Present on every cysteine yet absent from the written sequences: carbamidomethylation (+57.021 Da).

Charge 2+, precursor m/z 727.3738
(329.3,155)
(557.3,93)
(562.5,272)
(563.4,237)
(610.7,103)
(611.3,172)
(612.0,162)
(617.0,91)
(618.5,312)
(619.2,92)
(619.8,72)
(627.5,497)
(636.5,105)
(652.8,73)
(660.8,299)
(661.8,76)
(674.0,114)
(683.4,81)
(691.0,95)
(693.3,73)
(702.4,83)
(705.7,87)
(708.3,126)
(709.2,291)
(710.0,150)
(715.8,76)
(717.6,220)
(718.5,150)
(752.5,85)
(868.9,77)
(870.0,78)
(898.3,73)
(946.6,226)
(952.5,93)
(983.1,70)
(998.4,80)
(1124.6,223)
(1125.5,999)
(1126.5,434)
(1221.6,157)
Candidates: {"TVQPEFMDLFVK": "highly likely"}
Modifications: none | Formula: C68H104N14O19S | Theoretical neutral mass: 1452.7323 Da | Precursor error: +0.5 ppm | Bonds covered: 3 of 11 | Protein match: Uncharacterized protein (KP509_31G070200, A0A8T2R0G5) | Observed mass: 1452.733 Da | Residues whose order the peaks leave open: T1-V2, P4-F6, M7-K12
Ion assignments: 1125.5 is y9; 627.5 is y10^2; 1126.5 is y9 13C; 618.5 is y10-H2O^2; 329.3 is b3; 752.5 is y6; 702.4 is b6

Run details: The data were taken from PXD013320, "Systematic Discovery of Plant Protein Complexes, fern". The biological source of the sample is Ceratopteris richardii. Recorded for this sample: run type: fraction series; material: frond extract; extract: native extract, size exclusion chromatography. Protease: trypsin. What were the spectra measured on? Orbitrap Fusion. Fragment masses are of low resolution, good to about 0.5 m/z.